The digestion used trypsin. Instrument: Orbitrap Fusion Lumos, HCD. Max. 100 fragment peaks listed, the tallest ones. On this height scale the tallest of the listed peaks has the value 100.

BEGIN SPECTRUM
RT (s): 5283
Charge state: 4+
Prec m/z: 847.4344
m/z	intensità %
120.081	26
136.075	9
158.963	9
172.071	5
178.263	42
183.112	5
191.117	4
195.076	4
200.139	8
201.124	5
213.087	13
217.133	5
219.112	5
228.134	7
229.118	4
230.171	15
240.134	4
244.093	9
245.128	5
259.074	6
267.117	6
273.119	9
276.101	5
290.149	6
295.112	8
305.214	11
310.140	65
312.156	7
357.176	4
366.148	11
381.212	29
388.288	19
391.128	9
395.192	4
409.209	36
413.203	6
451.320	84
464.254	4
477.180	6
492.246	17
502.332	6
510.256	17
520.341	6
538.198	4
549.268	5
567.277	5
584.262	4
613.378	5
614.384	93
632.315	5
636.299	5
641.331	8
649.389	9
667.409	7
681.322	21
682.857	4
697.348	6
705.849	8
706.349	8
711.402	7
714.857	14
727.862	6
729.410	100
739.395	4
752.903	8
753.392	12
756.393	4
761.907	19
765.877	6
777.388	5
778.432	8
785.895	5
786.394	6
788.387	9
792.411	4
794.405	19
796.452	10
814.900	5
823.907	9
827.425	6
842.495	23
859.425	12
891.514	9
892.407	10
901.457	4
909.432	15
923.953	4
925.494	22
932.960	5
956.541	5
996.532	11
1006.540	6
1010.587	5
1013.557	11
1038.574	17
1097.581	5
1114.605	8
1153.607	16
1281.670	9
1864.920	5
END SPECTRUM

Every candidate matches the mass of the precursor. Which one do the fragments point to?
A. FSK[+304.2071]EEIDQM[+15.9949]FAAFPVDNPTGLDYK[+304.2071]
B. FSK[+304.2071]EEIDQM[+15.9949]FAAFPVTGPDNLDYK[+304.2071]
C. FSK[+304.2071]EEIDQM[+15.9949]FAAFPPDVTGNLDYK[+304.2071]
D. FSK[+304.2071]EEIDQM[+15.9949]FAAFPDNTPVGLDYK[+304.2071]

C, which is FSK[+304.2071]EEIDQM[+15.9949]FAAFPPDVTGNLDYK[+304.2071]. Totals of matched b and y ions: 18 for A, 19 for B, 21 for C and 18 for D.

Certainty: 99%
Interpreted peaks:
m/z 120.081: imm(F)
m/z 136.075: imm(Y)
m/z 172.071: internal GN
m/z 183.112: internal VT-H2O
m/z 191.117: internal FA-CO
m/z 200.139: internal NL-CO
m/z 201.124: internal VT
m/z 213.087: internal PD
m/z 217.133: internal FP-CO
m/z 219.112: internal FA
m/z 228.134: internal NL
m/z 229.118: internal ID
m/z 244.093: internal DQ
m/z 245.128: internal FP
m/z 267.117: internal M[+15.9949]F-CO
m/z 273.119: internal TGN
m/z 276.101: internal QM[+15.9949]
m/z 290.149: internal FAA
m/z 295.112: internal M[+15.9949]F
m/z 305.214: intact tag
m/z 310.140: internal PPD
m/z 312.156: internal PDV
m/z 357.176: internal IDQ
m/z 366.148: internal M[+15.9949]FA
m/z 391.128: internal DQM[+15.9949]
m/z 409.209: internal PPDV
m/z 413.203: internal PDVT
m/z 451.320: y1
m/z 502.332: internal SK[+304.2071]-H2O
m/z 510.256: internal PPDVT
m/z 520.341: internal SK[+304.2071]
m/z 538.198: internal DQM[+15.9949]F
m/z 567.277: internal PPDVTG
m/z 614.384: y2
m/z 641.331: b8^2
m/z 667.409: b3
m/z 705.849: b9-H2O^2
m/z 706.349: b9-H2O^2 M+1
m/z 711.402: y3-H2O
m/z 714.857: b9^2
m/z 729.410: y3
m/z 752.903: y11-H2O^2
m/z 753.392: y11-NH3^2
m/z 761.907: y11^2
m/z 778.432: internal SK[+304.2071]EE
m/z 788.387: b10^2
m/z 796.452: b4
m/z 814.900: b11-H2O^2
m/z 823.907: b11^2
m/z 842.495: y4
m/z 859.425: b12^2
m/z 923.953: b13-H2O^2
m/z 925.494: b5
m/z 932.960: b13^2
m/z 956.541: y5
m/z 996.532: y6-NH3
m/z 1010.587: a6
m/z 1013.557: y6
m/z 1038.574: b6
m/z 1097.581: y7-NH3
m/z 1114.605: y7
m/z 1153.607: b7
m/z 1281.670: b8
m/z 1864.920: b13